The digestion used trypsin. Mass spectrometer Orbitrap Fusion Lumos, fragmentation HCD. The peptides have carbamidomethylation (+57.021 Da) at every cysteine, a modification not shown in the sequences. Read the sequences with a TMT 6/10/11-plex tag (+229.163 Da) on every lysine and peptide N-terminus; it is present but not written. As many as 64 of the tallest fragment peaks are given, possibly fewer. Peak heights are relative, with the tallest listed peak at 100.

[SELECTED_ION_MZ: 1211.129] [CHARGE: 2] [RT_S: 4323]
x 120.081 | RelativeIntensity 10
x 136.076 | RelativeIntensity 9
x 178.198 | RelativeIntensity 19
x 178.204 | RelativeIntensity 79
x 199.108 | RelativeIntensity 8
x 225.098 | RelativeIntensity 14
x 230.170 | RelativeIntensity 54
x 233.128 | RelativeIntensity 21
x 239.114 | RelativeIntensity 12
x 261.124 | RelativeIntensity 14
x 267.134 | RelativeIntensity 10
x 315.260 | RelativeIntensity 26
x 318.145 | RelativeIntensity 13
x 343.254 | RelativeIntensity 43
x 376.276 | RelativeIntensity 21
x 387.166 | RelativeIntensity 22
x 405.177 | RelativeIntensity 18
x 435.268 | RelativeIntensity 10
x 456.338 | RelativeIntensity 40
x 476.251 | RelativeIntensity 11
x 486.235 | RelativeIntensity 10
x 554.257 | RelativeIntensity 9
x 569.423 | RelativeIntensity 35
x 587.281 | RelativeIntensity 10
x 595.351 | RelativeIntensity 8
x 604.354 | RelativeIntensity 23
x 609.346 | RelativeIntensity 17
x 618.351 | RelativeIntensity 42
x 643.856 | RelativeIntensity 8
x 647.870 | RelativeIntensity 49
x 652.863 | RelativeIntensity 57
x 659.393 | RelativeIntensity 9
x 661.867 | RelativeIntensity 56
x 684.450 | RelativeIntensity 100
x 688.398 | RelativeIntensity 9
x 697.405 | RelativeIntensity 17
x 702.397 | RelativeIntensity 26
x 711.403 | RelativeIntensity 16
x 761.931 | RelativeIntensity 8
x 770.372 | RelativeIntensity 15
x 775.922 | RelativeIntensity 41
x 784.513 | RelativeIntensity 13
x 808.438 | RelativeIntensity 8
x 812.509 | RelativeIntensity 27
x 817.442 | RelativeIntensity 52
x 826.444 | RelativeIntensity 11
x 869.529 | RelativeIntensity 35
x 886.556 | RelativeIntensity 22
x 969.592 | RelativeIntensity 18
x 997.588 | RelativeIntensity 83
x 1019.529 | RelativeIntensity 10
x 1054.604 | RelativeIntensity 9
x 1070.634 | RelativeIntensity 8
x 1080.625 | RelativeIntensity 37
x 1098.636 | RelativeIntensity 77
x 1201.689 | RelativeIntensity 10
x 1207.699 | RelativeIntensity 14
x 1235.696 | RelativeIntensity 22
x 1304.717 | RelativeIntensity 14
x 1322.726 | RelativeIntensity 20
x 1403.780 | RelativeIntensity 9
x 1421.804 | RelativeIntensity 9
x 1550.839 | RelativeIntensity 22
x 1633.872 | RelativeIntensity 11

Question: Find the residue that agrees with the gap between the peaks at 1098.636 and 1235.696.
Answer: The spacing of 137.060 matches histidine (H), whose residue mass is 137.059.

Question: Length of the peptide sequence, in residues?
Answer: Length: 20 residues.

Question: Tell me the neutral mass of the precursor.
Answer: Using (m/z − 1.00728) × 2, the mass is 2420.243 Da.

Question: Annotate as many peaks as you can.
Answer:
imm F: 120.081
imm Y: 136.076
int TP: 199.108
int HS: 225.098
cleaved tag: 230.170
int PY-CO: 233.128
int TH: 239.114
int PY: 261.124
y2: 267.134
a1: 315.260
int PYG: 318.145
b1: 343.254
int PYGS: 405.177
b2: 456.338
b3: 569.423
b10-H2O²⁺: 652.863
b10²⁺: 661.867
b4: 684.450
b11-H2O²⁺: 702.397
b11²⁺: 711.403
y7: 770.372
b12²⁺: 775.922
a5: 784.513
b5: 812.509
b13-H2O²⁺: 817.442
b13²⁺: 826.444
b6: 869.529
a7: 969.592
b7: 997.588
b17-H2O²⁺: 1019.529
a8: 1070.634
b8-H2O: 1080.625
b8: 1098.636
a9: 1207.699
b9: 1235.696
b10-H2O: 1304.717
b10: 1322.726
b11-H2O: 1403.780
b11: 1421.804
b12: 1550.839
b13-H2O: 1633.872

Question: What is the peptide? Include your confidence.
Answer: ILLDQGQTHSVETPYGSVTF
Estimated probability: 0.99

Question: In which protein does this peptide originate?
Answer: Protein NDRG2 (Ndrg2, Q9QYG0), residues 33 to 52 (other genes whose proteins hold it: 1).

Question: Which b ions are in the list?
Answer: b1, b2, b3, b4, b5, b6, b7, b8, b9, b10, b11, b12 and b13.